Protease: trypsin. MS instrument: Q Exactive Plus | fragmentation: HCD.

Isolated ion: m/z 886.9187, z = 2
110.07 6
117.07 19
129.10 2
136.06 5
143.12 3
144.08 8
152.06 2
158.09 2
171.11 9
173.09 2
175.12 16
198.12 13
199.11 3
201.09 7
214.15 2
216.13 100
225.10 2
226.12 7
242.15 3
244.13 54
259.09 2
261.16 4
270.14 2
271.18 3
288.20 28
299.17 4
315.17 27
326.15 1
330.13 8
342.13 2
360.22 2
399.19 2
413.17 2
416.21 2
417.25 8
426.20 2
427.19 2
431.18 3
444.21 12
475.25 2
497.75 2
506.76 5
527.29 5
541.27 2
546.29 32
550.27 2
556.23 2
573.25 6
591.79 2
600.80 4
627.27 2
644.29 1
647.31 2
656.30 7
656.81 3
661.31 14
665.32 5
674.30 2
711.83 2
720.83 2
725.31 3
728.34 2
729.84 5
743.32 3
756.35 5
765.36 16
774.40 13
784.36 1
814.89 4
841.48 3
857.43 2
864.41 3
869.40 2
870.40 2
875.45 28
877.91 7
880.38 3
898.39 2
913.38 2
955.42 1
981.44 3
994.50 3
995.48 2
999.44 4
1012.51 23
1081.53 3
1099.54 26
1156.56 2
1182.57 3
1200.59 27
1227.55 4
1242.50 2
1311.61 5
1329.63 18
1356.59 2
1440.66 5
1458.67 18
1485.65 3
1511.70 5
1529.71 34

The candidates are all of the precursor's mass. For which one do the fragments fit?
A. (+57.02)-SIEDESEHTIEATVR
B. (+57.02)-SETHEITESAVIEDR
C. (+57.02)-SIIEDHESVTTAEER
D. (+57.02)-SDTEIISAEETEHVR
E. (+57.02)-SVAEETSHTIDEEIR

The answer is (+57.02)-SVAEETSHTIDEEIR, option E.

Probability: 85%
Marked peaks: 175.12 (y1+) | 288.20 (y2+) | 417.25 (y3+) | 546.29 (y4+) | 661.31 (y5+) | 774.40 (y6+) | 875.45 (y7+) | 1012.51 (y8+) | 506.76 (y8++) | 1099.54 (y9+) | 550.27 (y9++) | 1200.59 (y10+) | 600.80 (y10++) | 1329.63 (y11+) | 665.32 (y11++) | 1458.67 (y12+) | 729.84 (y12++) | 1529.71 (y13+) | 765.36 (y13++) | 814.89 (y14++) | 244.13 (b2+) | 315.17 (b3+) | 444.21 (b4+) | 573.25 (b5+) | 674.30 (b6+) | 898.39 (b8+) | 999.44 (b9+) | 1227.55 (b11+) | 1356.59 (b12+) | 1485.65 (b13+) | 743.32 (b13++) | 158.09 (y1-NH3+) | 271.18 (y2-NH3+) | 644.29 (y5-NH3+) | 857.43 (y7-H2O+) | 994.50 (y8-H2O+) | 995.48 (y8-NH3+) | 497.75 (y8-H2O++) | 1081.53 (y9-H2O+) | 541.27 (y9-H2O++) | 1182.57 (y10-H2O+) | 591.79 (y10-H2O++) | 1311.61 (y11-H2O+) | 1440.66 (y12-H2O+) | 720.83 (y12-H2O++) | 1511.70 (y13-H2O+) | 756.35 (y13-H2O++) | 226.12 (b2-H2O+) | 426.20 (b4-H2O+) | 880.38 (b8-H2O+) | 117.07 (a1+) | 216.13 (a2+) | 416.21 (a4+) | 870.40 (a8+) | 877.91 (precursor-H2O++) | 143.12 (VA-CO internal) | 171.11 (VA internal) | 173.09 (AE-CO internal) | 201.09 (AE internal) | 225.10 (SH internal) | 259.09 (EE internal) | 326.15 (TSH internal) | 330.13 (AEE internal) | 431.18 (AEET internal) | 110.07 (imm H)